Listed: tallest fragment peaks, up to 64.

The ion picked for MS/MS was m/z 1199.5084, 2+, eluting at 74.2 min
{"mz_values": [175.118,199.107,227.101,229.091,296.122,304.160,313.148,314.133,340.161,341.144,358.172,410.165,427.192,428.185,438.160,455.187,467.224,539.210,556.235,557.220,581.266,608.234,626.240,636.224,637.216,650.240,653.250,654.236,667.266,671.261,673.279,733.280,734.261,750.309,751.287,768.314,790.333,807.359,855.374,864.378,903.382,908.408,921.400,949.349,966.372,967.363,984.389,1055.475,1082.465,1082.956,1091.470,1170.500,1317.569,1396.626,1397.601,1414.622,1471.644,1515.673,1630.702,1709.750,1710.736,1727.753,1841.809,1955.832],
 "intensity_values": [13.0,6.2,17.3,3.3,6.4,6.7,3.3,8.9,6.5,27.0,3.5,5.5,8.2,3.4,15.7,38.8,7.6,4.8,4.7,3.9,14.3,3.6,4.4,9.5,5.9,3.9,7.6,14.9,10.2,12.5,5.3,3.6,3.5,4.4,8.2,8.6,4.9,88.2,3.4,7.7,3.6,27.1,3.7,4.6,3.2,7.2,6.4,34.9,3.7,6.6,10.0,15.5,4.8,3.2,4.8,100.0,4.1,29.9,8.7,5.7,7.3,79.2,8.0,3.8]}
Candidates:
- DTPENNPDTPFDFTPENYER	99%
Molecular formula: C104H144N26O40; Calculated monoisotopic mass: 2397.0033 Da; Share of listed intensity explained: 87%; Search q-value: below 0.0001; From protein: NADH dehydrogenase [ubiquinone] flavoprotein 2, mitochondrial (Ndufv2, P19234); Residues: 42-61; Taxon: Rattus norvegicus; Precursor neutral mass: 2397.002 Da; Order not shown by the fragments: D1-T2, P15-E16
Matched peaks:
- y1+, 175.118
- int. TP, 199.107
- int. PE, 227.101
- int. NN, 229.091
- b3-H2O+, 296.122
- y2+, 304.160
- b3+, 314.133
- int. PEN, 341.144
- int. PENN, 455.187
- y3+, 467.224
- b5-H2O+, 539.210
- b5+, 557.220
- y4+, 581.266
- b6-H2O+, 653.250
- b6-NH3+, 654.236
- int. PENNPD, 667.266
- b6+, 671.261
- int. PDTPFD, 673.279
- b7-H2O+, 750.309
- b7-NH3+, 751.287
- b7+, 768.314
- y6-NH3+, 790.333
- y6+, 807.359
- y14-H2O++, 855.374
- y14++, 864.378
- y7+, 908.408
- y15++, 921.400
- b9-H2O+, 966.372
- b9-NH3+, 967.363
- b9+, 984.389
- y8+, 1055.475
- y18-H2O++, 1082.465
- y18-NH3++, 1082.956
- y18++, 1091.470
- y9+, 1170.500
- y10+, 1317.569
- y11-NH3+, 1397.601
- y11+, 1414.622
- y12+, 1515.673
- y13+, 1630.702
- y14-H2O+, 1709.750
- y14-NH3+, 1710.736
- y14+, 1727.753
- y15+, 1841.809
- y16+, 1955.832

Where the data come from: Sampled organism(s): Rattus norvegicus. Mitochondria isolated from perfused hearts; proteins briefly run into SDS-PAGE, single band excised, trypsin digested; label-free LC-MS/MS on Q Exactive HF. The sample: material: cardiac mitochondria; treatment: ex vivo ischemia-reperfusion; medium: hyperglycemic Krebs-Henseleit buffer. The peptides result from digestion with trypsin. Instrument: Q Exactive HF.